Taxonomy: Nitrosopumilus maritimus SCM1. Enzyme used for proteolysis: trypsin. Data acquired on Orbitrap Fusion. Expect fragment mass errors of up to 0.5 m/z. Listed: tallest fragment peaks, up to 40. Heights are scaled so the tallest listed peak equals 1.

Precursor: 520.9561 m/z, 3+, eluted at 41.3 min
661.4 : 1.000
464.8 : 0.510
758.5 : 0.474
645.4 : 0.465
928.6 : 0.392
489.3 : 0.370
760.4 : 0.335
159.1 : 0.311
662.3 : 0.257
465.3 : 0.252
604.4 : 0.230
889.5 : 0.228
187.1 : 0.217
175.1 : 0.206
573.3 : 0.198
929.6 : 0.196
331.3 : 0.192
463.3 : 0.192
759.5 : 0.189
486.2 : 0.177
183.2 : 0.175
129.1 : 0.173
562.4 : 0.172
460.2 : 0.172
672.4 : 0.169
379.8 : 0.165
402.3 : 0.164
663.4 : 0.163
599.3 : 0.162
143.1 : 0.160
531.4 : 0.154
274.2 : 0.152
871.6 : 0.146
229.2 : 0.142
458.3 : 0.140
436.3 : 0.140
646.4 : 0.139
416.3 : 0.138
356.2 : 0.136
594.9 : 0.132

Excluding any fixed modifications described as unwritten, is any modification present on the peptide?
Modifications to report: none.

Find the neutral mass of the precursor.
The calculation (m/z − 1.00728) × 3 returns 1559.846 Da.

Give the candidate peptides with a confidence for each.
1. SGNNFLGILNDIKR, secure

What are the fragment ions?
[(175.1, "y1"), (416.3, "y3"), (531.4, "y4"), (645.4, "y5"), (758.5, "y6"), (379.8, "y6++"), (871.6, "y7"), (436.3, "y7++"), (928.6, "y8"), (464.8, "y8++"), (594.9, "y10++"), (402.3, "b8++"), (573.3, "b11++"), (356.2, "b4-NH3"), (672.4, "b7-H2O"), (646.4, "y5 M+1"), (759.5, "y6 M+1"), (929.6, "y8 M+1")]

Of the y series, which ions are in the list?
y1, y3, y4, y5, y6, y7, y8 and y10.

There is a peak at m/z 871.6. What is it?
Ion y7 is the peak at m/z 871.6: the last 7 residues (ILNDIKR), charge 1+.

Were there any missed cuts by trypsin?
1 skipped, after K13.